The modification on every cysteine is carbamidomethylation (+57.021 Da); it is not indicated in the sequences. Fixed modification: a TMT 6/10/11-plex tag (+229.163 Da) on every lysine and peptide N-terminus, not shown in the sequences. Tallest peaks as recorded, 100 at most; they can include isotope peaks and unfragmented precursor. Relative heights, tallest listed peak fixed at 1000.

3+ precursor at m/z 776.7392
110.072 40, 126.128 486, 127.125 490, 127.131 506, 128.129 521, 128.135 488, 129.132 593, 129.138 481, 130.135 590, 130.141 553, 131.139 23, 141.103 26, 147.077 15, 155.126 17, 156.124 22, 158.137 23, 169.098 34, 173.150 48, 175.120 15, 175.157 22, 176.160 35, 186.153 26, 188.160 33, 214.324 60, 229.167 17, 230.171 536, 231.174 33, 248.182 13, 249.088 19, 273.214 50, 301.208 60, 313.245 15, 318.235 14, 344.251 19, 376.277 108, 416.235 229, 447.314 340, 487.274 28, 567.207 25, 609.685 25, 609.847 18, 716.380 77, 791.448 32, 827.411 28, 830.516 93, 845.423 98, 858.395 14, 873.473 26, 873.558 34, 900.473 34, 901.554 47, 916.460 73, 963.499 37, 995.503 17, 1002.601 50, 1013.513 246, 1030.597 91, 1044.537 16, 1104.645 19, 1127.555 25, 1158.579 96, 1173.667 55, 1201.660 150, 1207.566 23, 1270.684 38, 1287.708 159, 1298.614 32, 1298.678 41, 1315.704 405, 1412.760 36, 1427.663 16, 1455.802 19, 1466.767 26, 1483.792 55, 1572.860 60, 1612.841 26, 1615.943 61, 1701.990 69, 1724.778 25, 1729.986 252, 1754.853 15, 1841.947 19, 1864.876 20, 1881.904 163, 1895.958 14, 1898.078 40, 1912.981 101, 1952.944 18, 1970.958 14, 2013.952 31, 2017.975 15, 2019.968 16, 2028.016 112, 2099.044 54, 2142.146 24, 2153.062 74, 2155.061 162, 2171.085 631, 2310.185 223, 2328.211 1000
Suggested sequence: ADAGKEGNNPAEN[-17.0265]GDAK
Match probability: 70%
Measured neutral mass: 2327.196 Da
Annotation:
reporter ion: 126.128
reporter ion: 127.125
reporter ion: 127.131
reporter ion: 128.129
reporter ion: 128.135
reporter ion: 129.132
reporter ion: 129.138
reporter ion: 130.135
reporter ion: 130.141
reporter ion: 131.139
intact tag: 230.171
intact tag 13C: 231.174
a1+: 273.214
b1+: 301.208
y1+: 376.277
b2+: 416.235
y2+: 447.314
b3+: 487.274
internal-PAEN[-17.0265]GD: 567.207
y5+: 716.380
y6-H2O+: 827.411
y6+: 845.423
a5+: 873.558
b5+: 901.554
y7+: 916.460
y8-H2O+: 995.503
a6+: 1002.601
y8+: 1013.513
b6+: 1030.597
y9+: 1127.555
a8+: 1173.667
b8+: 1201.660
a9+: 1287.708
y11+: 1298.614
b9-NH3+: 1298.678
b9+: 1315.704
b10+: 1412.760
y12+: 1427.663
a11+: 1455.802
b11-NH3+: 1466.767
b11+: 1483.792
b12+: 1612.841
y14+: 1841.947
b15-NH3+: 1864.876
b15+: 1881.904
y15-NH3+: 1895.958
y15+: 1912.981
b16+: 1952.944
y16+: 2028.016
parent+: 2328.211

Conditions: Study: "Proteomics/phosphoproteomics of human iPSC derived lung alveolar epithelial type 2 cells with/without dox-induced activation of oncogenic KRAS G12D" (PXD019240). The biological material was derived from Homo sapiens. The sample: strain: iPSC line with NKX2-1 GFP and SFTPC tdTomato reporters; material: iPSC-derived alveolar epithelial type 2 cells; genotype: doxycycline-inducible KRAS G12D in AAVS1; extract: whole proteome; tmt mix: doxycycline vs vehicle. The sample was digested using trypsin. The mass spectrometer was Q Exactive HF-X. Multiply charged fragments may be listed at their singly charged m/z, since the data were charge-deconvoluted.